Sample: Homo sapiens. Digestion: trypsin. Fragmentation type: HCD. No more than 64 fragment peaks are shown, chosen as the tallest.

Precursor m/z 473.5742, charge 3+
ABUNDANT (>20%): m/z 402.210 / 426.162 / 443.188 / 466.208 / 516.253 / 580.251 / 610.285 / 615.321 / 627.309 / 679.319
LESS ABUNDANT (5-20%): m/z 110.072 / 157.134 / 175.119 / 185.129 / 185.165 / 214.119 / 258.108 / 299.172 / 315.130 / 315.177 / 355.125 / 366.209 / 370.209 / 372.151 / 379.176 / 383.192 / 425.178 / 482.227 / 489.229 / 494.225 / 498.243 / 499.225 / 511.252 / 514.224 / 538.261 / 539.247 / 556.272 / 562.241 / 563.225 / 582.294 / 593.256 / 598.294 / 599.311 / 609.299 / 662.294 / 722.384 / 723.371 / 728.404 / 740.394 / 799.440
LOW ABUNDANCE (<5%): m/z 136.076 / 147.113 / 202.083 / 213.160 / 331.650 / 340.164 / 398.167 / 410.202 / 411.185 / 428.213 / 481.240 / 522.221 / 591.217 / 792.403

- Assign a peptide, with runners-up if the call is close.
  QENALAIVNSGM(ox)R, 0.99

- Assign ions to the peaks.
  y5-CH4SO = 516.253 | y5 = 580.251 | b6 = 627.309 | y6-CH4SO = 615.321 | y6 = 679.319 | y4 = 466.208 | b6-NH3 = 610.285 | y4-CH4SO = 402.210 | b4-NH3 = 426.162 | b4 = 443.188 | b6-H2O = 609.299 | y5-NH3 = 563.225 | b5 = 556.272 | b3-NH3 = 355.125 | b5-NH3 = 539.247 | y3 = 379.176 | b7 = 740.394 | b7-NH3 = 723.371 | y6-NH3 = 662.294 | y3-CH4SO = 315.177 | y1 = 175.119 | b4-H2O = 425.178 | int VN = 214.119 | int IV-CO = 185.165 | int AL-CO = 157.134 | b2 = 258.108 | b3 = 372.151 | b5-H2O = 538.261 | a6 = 599.311 | int AL = 185.129 | int ENA = 315.130 | y7-CH4SO = 728.404 | int NAL = 299.172 | int NALA = 370.209 | b7-H2O = 722.384 | y5-H2O = 562.241 | y8-CH4SO = 799.440 | int IV = 213.160 | y6-NH3++ = 331.650 | y7 = 792.403 | int ENAL = 428.213 | int NS = 202.083 | y6++ = 340.164

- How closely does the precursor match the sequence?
  Theoretical m/z 473.5734; mass error +1.7 ppm.

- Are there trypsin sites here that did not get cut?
  The peptide contains none.

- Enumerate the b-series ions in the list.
  b2, b3, b4, b5, b6 and b7.

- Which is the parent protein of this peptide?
  Aldehyde oxidase (AOX1, Q06278), residues 434 to 446.